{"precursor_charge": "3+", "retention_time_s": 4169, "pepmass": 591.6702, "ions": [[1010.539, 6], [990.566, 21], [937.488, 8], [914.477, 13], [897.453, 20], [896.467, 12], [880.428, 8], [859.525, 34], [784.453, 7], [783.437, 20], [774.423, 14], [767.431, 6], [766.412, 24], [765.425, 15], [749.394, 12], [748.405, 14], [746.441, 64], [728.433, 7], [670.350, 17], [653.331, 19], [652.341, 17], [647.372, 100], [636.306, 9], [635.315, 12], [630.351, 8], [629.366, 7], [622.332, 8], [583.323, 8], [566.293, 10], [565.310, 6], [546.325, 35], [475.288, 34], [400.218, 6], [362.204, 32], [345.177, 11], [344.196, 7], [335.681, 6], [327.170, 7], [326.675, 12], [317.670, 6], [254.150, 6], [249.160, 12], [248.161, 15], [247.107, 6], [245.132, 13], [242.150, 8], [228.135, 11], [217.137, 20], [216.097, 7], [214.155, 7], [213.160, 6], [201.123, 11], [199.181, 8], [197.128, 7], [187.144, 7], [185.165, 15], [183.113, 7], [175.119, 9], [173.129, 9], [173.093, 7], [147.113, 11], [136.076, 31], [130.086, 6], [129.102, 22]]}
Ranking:
  QLLNNSLMLVTALNTK	confident, 99%
PTMs: none
Molecular formula: C77H137N21O24S
Error: +1.2 ppm
Precursor neutral mass: 1771.989 Da
Matched peaks:
- y(1), 147.113
- y(2), 248.161
- y(3), 362.204
- y(4), 475.288
- y(5), 546.325
- y(6), 647.372
- y(7), 746.441
- y(8), 859.525
- y(9), 990.566
- b(2), 242.150
- b(5), 583.323
- b(6), 670.350
- b(7), 783.437
- b(8), 914.477
- y(1)-H2O, 129.102
- y(1)-NH3, 130.086
- y(3)-H2O, 344.196
- y(3)-NH3, 345.177
- y(3)-NH3++, 173.093
- y(6)-H2O, 629.366
- y(6)-NH3, 630.351
- y(7)-H2O, 728.433
- b(5)-H2O, 565.310
- b(5)-NH3, 566.293
- b(6)-H2O, 652.341
- b(6)-NH3, 653.331
- b(7)-H2O, 765.425
- b(7)-NH3, 766.412
- b(8)-H2O, 896.467
- b(8)-NH3, 897.453
- b(9)-NH3, 1010.539
- a(2), 214.155
- internal-SL-CO, 173.129
- internal-SL-H2O, 183.113
- internal-LV-CO, 185.165
- internal-SL, 201.123
- internal-LV, 213.160
- internal-NT, 216.097
- internal-LM-CO, 217.137
- internal-LN, 228.135
- internal-LM, 245.132
- internal-TALN, 400.218

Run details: The biological source of the sample is Maribacter sp. MAR_2009_72. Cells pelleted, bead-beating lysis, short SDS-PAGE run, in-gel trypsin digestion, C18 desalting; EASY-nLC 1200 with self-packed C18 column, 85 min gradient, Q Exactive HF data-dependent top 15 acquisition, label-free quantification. Digestion protease: trypsin. These are HCD spectra acquired on Q Exactive HF.